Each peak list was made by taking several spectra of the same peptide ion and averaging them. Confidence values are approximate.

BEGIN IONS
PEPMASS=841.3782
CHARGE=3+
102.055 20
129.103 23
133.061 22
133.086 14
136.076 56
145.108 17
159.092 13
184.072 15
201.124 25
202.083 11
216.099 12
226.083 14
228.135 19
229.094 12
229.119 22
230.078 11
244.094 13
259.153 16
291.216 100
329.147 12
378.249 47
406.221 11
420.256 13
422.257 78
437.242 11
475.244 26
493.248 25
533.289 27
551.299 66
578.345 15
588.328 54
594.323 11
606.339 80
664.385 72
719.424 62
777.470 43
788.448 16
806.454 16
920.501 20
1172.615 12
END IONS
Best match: [iTRAQ4plex]-NFSLISNS[Phospho]M[Oxidation]TS[Phospho]NELLEMK[iTRAQ4plex] (uncertain); [iTRAQ4plex]-NFSLISNS[Phospho]M[Oxidation]T[Phospho]SNELLEMK[iTRAQ4plex] (outside chance); [iTRAQ4plex]-NFSLISNSM[Oxidation]T[Phospho]S[Phospho]NELLEMK[iTRAQ4plex] (outside chance)
Protein match: Multidrug resistance protein 1 (PF3D7_0523000, Q7K6A5)
Position in protein: 504-521
Fragment matches (first sequence): 291.22 is y1, 606.34 is b4, 422.26 is y2, 664.39 is y4, 551.30 is y3, 719.42 is b5, 588.33 is b4-H2O, 777.47 is y5, 533.29 is y3-H2O, 475.24 is b3-H2O, 201.12 is SL internal, 102.06 is Imm-E, 920.50 is b7, 145.11 is cleaved tag, 259.15 is b1, 806.45 is b6, 788.45 is b6-H2O, 184.07 is SN-H2O internal, 578.35 is a4, 226.08 is NE-H2O internal, 244.09 is NE internal, 216.10 is NE-CO internal, 202.08 is SN internal, 406.22 is b2

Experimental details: The sample is from Plasmodium falciparum. Fragment ions were generated by HCD.